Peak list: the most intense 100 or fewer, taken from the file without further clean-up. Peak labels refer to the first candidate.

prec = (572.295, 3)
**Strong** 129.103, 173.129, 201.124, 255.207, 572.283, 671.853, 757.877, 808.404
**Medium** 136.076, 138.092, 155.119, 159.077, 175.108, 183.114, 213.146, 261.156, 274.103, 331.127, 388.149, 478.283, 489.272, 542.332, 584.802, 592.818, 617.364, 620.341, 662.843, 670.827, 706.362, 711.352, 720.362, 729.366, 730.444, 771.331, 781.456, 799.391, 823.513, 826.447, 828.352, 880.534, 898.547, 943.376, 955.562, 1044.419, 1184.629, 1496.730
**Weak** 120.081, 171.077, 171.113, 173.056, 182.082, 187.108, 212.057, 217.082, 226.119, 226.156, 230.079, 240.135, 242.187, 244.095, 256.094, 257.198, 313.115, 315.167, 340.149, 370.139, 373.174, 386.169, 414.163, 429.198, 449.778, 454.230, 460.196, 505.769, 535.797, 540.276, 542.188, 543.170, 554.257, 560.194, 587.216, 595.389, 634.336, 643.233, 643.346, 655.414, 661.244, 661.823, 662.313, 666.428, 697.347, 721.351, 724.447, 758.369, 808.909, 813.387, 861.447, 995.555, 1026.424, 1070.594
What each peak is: y2 +VG = 175.108; y5 +KAD = 489.272; y6 +K = 617.364; y7 +L = 730.444; y9 +PA = 898.547; y9++ = 449.778; y10 +G = 955.562; y10++ = 478.283; y11 +D = 1070.594; y11++ = 535.797; y12 +N = 1184.629; y12++ = 592.818; y13++ +T = 643.346; y14++ +G = 671.853; y15++ +D = 729.366; y16++ +G = 757.877; y17++ +T = 808.404; b2 +VT = 201.124; b4 +GD = 373.174; y9-H2O = 880.534; y13-H2O++ = 634.336; y14-H2O++ = 662.843; y15-H2O++ = 720.362; y16-H2O = 1496.730; y17-H2O++ = 799.391; b2-H2O = 183.114; b3-H2O = 240.135; a2 = 173.129; int. TG = 159.077; int. GD = 173.056; int. GPA = 226.119; int. ND = 230.079; int. LK = 242.187; int. TGD-H2O = 256.094; int. KK = 257.198; int. TGD = 274.103; int. TND-H2O = 313.115; int. KAD = 315.167; int. TND = 331.127; int. DGTN = 388.149; y17++ 13C = 808.909
Call: VTGDGTNDGPALKKADVG (secure, 99%)
Modified residues: none
Elemental formula: C71H119N21O28
Theoretical neutral mass: 1713.8533 Da
Bonds covered: 13 of 17
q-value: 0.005
Observed mass: 1713.863 Da
Order not fixed by the main ion series: P10-A11, K14-D16, V17-G18

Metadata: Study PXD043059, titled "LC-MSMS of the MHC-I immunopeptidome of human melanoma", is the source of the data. The analysed material came from Homo sapiens. Recorded for this sample: extract: MHC class I immunoprecipitated peptides. There was no protease digestion in this experiment. Source instrument: orbitrap.